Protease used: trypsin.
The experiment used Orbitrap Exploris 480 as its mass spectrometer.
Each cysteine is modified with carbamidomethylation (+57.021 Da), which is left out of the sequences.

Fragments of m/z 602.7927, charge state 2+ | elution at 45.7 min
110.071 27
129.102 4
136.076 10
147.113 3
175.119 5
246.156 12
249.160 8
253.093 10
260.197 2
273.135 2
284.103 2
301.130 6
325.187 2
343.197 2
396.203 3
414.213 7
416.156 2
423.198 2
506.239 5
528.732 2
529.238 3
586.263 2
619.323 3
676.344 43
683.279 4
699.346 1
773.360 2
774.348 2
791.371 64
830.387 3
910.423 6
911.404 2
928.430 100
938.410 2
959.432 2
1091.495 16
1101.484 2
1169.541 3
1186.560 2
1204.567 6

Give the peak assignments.
110.071	imm. H
136.076	imm. Y
175.119	y1
246.156	y2
249.160	a2
253.093	internal-HD
273.135	internal-YH-CO
301.130	internal-YH
396.203	b3-H2O
414.213	b3
416.156	internal-YHD
423.198	internal-HDGL
506.239	y4
529.238	b4
586.263	b5
619.323	y5
676.344	y6
699.346	b6
773.360	y7-H2O
774.348	y7-NH3
791.371	y7
830.387	b7
910.423	y8-H2O
911.404	y8-NH3
928.430	y8
959.432	b8
1091.495	y9

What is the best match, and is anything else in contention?
LYHDGLMEAR
Assignment confidence: high, 99%

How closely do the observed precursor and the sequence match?
Theory gives m/z 602.7926; the error is then +0.2 ppm.